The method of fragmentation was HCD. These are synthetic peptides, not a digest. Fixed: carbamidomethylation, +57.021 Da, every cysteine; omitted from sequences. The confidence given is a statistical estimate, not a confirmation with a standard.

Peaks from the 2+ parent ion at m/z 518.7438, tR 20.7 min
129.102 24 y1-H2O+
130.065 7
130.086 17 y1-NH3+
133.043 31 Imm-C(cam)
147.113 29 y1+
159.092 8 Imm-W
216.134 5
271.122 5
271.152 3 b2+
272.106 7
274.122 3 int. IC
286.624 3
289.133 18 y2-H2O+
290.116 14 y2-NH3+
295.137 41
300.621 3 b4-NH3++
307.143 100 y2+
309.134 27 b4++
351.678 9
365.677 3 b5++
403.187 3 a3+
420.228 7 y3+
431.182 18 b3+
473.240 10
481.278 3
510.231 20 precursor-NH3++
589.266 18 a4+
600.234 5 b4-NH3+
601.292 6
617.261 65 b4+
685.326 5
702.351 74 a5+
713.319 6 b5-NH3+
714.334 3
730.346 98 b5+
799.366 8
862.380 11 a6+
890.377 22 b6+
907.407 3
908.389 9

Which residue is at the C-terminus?
It is lysine (K).

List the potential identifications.
1. RNCWICK: 98%

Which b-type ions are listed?
b2, b3, b4, b5 and b6.

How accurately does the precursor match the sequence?
The theoretical value, m/z 518.7444, yields a relative error of -1.2 ppm.

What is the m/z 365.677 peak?
m/z 365.677 is identified as b5++, representing the first 5 residues (RNCWI), charge 2+.

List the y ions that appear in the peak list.
y1, y2 and y3.